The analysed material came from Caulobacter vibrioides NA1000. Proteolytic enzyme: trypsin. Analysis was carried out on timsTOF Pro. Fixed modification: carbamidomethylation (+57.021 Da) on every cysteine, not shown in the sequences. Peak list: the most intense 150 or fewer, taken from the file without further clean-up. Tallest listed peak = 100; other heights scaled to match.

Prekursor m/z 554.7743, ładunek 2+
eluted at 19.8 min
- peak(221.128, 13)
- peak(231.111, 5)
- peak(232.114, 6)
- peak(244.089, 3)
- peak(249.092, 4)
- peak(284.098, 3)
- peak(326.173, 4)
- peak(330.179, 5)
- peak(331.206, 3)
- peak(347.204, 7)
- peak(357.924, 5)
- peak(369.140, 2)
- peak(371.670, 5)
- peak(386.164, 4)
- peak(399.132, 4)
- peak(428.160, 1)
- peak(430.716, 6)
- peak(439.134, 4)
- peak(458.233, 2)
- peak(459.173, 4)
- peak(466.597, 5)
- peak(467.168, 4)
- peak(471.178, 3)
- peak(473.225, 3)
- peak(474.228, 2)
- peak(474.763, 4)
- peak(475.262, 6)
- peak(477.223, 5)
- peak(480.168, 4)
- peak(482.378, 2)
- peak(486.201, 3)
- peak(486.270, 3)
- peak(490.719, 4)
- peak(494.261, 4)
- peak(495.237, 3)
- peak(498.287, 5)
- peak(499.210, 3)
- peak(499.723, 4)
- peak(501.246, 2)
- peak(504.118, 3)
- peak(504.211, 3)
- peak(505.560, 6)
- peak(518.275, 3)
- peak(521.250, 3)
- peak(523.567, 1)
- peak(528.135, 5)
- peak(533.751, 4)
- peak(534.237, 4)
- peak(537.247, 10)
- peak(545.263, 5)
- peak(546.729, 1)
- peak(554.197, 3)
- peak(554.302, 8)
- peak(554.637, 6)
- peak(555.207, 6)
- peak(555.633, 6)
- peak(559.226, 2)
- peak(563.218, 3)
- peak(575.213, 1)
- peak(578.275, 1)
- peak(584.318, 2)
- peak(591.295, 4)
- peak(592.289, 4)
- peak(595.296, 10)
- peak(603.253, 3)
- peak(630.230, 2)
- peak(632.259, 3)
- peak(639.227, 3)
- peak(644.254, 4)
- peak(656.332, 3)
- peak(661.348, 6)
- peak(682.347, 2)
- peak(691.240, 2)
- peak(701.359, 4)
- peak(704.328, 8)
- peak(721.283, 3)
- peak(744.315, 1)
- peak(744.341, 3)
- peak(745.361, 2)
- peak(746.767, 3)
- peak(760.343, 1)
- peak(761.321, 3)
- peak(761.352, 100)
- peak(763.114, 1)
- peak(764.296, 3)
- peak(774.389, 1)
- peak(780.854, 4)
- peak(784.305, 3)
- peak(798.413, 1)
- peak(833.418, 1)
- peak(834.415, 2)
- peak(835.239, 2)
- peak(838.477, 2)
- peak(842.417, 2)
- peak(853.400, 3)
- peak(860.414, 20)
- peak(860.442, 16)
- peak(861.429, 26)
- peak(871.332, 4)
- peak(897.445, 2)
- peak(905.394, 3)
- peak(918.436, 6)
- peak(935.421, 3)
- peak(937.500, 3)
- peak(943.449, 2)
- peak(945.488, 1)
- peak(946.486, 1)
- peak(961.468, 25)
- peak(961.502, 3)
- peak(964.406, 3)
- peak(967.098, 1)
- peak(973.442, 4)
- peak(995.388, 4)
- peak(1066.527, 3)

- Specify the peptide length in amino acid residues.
  Its length is 10 residues.

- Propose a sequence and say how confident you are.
  FTVGNDQTAR
P(correct): 99%
Competing matches: n/a

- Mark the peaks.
  347.204 -> y3+ | 475.262 -> y4+ | 704.328 -> y6+ | 761.352 -> y7+ | 860.414 -> y8+ | 430.716 -> y8++ | 961.468 -> y9+ | 458.233 -> y4-NH3+ | 842.417 -> y8-H2O+ | 943.449 -> y9-H2O+ | 231.111 -> b2-H2O+ | 330.179 -> b3-H2O+ | 501.246 -> b5-H2O+ | 221.128 -> a2+ | 386.164 -> internal-VGND

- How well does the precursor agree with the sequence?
  The calculated m/z equals 554.7727; accordingly, the error equals +2.8 ppm.

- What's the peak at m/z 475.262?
  The peak at m/z 475.262 is y4+: the last 4 residues (QTAR), charge 1+.